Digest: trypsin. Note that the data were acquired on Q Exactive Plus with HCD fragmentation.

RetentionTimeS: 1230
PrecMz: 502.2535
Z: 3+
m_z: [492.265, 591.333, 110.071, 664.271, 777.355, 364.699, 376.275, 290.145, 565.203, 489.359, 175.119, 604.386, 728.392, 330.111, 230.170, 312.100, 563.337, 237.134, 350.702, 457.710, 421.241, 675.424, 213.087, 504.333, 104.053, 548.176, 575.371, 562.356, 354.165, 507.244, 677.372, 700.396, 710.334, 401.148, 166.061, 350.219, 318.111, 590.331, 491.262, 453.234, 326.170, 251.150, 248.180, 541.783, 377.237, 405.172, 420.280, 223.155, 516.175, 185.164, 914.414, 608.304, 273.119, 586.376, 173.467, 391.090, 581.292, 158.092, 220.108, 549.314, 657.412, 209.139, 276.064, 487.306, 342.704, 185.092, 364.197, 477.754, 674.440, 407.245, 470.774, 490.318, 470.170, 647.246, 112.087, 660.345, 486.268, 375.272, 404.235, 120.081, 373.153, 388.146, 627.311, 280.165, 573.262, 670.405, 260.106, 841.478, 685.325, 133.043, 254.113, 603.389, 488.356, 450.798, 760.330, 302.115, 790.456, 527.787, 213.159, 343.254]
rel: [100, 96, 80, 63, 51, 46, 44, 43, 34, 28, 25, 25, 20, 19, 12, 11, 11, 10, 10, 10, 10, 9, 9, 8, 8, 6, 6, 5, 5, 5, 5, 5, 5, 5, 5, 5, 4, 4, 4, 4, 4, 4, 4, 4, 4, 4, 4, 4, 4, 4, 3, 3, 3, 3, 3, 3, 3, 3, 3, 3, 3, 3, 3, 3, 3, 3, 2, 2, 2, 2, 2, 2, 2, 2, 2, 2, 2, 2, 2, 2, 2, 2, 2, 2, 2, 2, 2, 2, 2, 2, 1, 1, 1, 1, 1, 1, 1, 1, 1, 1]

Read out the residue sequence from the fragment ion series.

With m/z 502.2535 and charge 3+, the precursor has a neutral mass of 1503.739 Da.

y ladder, starting at 19.018 for water plus a proton, read from the C-terminus:
y1 175.119: +156.101 = R
y2 290.145: +115.026 = D
y3 405.172: +115.027 = D
y4 565.203: +160.031 = C(+57.02)
y5 664.271: +99.068 = V
y6 777.355: +113.084 = L/I
y7 914.414: +137.059 = H
Last y -> MH+ (whole peptide): 590.33 = an unassigned stretch

b series, N-terminal residue first, counted from a proton (1.007):
b1 377.237: +376.230 = F with the terminal +229.16
b2 492.265: +115.028 = D
b3 591.333: +99.068 = V
b4 728.392: +137.059 = H
b5 841.478: +113.086 = L/I

Peptide: [TMT6plex]-FDVHLVC[Carbamidomethyl]DDR | calculated mass: 1503.734 Da. Note that the steps do not separate L from I.

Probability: 90%
Annotation:
175.119 y1
290.145 y2
405.172 y3
565.203 y4
664.271 y5
777.355 y6
914.414 y7
457.710 y7++
507.244 y8++
377.237 b1
492.265 b2
591.333 b3
728.392 b4
364.699 b4++
841.478 b5
421.241 b5++
470.774 b6++
608.304 b8++
158.092 y1-NH3
273.119 y2-NH3
388.146 y3-NH3
548.176 y4-NH3
647.246 y5-NH3
760.330 y6-NH3
541.783 b7-H2O++
563.337 a3
700.396 a4
185.164 int. LV-CO
209.139 int. VH-CO
213.159 int. LV
223.155 int. HL-CO
237.134 int. VH
251.150 int. HL
260.106 int. VC[Carbamidomethyl]
276.064 int. C[Carbamidomethyl]D
350.219 int. VHL
391.090 int. C[Carbamidomethyl]DD
110.071 immonium H
112.087 immonium R-NH3
120.081 immonium F
133.043 immonium C(cam)
230.170 intact tag